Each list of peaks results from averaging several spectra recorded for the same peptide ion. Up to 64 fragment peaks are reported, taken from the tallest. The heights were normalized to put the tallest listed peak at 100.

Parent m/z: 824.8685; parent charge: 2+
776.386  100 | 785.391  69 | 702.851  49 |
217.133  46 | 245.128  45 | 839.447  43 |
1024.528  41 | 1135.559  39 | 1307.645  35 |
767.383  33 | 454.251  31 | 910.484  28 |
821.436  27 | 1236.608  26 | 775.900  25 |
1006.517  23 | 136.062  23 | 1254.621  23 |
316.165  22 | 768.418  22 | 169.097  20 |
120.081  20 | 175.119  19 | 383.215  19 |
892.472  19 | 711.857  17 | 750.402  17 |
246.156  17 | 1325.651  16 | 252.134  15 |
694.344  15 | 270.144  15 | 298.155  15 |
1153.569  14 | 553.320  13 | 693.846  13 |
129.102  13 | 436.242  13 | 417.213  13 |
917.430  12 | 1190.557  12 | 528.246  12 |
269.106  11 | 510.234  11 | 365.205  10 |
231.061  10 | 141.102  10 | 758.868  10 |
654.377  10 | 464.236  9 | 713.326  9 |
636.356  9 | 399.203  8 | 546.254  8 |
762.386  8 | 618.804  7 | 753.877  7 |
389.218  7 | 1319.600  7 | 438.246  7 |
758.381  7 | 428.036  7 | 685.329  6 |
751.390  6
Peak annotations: 175.119 (y1), 231.061 (b2), 917.430 (y7), 1190.557 (y10), 1319.600 (y11)
Interpretation: N[Deamidated]DVESSVQEENLER [90%]
PTMs: deamidation on N1
Calculated mass: 1647.7224 Da
Share of listed intensity explained: 5%
Protein: Uncharacterized Na(+)/H(+) exchanger YjcE (yjcE, P32703)
Protein's organism: Escherichia coli
Stretches of unproven order: N1-D2, S5-V7, Q8-E13

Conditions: Taxon: Escherichia coli. Fragmented using HCD.